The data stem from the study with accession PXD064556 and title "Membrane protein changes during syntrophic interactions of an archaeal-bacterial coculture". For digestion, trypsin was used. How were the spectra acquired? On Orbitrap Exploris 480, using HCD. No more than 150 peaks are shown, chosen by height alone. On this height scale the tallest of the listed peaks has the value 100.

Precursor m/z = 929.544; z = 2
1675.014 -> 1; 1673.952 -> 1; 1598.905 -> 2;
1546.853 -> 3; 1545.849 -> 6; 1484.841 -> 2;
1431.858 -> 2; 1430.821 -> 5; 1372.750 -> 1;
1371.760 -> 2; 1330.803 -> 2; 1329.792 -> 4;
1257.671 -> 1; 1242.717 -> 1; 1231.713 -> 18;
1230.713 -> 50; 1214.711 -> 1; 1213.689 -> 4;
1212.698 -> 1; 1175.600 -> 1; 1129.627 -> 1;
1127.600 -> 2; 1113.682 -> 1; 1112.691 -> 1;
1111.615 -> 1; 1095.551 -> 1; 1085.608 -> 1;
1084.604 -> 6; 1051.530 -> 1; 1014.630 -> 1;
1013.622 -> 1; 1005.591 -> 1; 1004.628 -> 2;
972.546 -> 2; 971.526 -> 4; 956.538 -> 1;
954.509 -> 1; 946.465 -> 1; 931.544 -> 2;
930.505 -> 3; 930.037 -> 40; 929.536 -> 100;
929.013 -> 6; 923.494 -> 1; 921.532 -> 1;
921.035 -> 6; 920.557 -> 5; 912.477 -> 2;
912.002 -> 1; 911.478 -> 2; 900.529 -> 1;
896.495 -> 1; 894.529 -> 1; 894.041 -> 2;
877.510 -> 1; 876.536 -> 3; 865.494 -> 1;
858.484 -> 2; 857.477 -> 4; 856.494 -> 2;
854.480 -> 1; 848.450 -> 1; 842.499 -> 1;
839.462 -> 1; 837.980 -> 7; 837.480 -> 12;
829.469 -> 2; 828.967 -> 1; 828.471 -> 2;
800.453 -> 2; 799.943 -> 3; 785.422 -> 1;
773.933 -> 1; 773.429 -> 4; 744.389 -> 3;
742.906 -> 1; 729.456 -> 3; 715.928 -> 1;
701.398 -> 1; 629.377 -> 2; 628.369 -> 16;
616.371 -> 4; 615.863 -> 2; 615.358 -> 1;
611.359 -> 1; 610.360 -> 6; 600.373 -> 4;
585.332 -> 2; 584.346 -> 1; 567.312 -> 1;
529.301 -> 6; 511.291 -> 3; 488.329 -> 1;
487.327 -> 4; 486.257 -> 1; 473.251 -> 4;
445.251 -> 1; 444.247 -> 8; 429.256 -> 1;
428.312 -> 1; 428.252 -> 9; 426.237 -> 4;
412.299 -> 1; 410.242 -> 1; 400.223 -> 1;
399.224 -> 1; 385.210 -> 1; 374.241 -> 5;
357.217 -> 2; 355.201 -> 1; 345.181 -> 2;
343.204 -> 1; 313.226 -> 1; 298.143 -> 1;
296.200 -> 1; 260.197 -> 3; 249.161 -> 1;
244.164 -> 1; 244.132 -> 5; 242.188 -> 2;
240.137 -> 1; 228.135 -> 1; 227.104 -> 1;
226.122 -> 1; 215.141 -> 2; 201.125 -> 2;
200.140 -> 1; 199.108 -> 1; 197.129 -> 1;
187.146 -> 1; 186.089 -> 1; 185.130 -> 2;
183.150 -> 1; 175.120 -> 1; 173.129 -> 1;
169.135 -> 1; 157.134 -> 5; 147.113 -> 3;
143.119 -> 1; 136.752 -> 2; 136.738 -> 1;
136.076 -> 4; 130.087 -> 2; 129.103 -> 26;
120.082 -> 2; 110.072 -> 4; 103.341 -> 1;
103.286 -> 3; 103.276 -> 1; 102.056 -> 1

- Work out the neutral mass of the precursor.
  The calculation (m/z − 1.00728) × 2 returns 1857.073 Da.

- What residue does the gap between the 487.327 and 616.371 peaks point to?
  Here the gap is 129.044, a match for glutamate (E) with its residue mass of 129.043.

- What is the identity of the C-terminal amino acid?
  Lysine, symbol K.

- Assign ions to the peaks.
  y10: 1230.71
y1-H2O: 129.10
y10 isotope: 1231.71
b6: 628.37
y14 2+: 837.48
b4: 428.25
int(KDTV): 444.25
y14 2+ isotope: 837.98
b6-H2O: 610.36
y13: 1545.85
parent-NH3 2+: 921.04
b5: 529.30
int(KD): 244.13
y3: 374.24
y12: 1430.82
a2: 157.13
y4: 487.33
a6: 600.37
y5: 616.37
y11: 1329.79
y10-NH3: 1213.69
y13 2+: 773.43
y1: 147.11
y7: 876.54
y13 isotope: 1546.85
y2: 260.20
b5-H2O: 511.29
y6: 729.46
b14 2+: 799.94
y14-H2O 2+: 828.47
y8: 1004.63
b12: 1371.76
y11 isotope: 1330.80
b13: 1484.84
Imm-F: 120.08
b2: 185.13
b15 2+: 856.49
y10 2+: 615.86
y1-NH3: 130.09
b6 isotope: 629.38
int(KDT): 345.18
y2-H2O: 242.19
y3-NH3: 357.22
y15 2+: 894.04
b14: 1598.91
y14-H2O 2+ 2nd isotope: 829.47
int(TV): 201.13
int(PE): 227.10
int(PEK): 355.20
y13 2+ isotope: 773.93
y14-H2O 2+ isotope: 828.97
int(LN): 228.14
y12 2+: 715.93
b4-H2O: 410.24
y10-H2O: 1212.70
parent-NH3 2+ isotope: 921.53
b10: 1129.63
b6-H2O isotope: 611.36
int(TV-CO): 173.13
y14: 1673.95
b11: 1242.72
b10-H2O: 1111.62
int(VP): 197.13
b3: 313.23
Imm-E: 102.06
int(KDTV) isotope: 445.25
int(LN-CO): 200.14
y4 isotope: 488.33
int(PE-CO): 199.11
b4 isotope: 429.26
int(PEKFL): 615.36
b8: 854.48
b3-NH3: 296.20
int(VP-CO): 169.14

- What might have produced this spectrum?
  AIKDTVPEKFLELNLK [confident]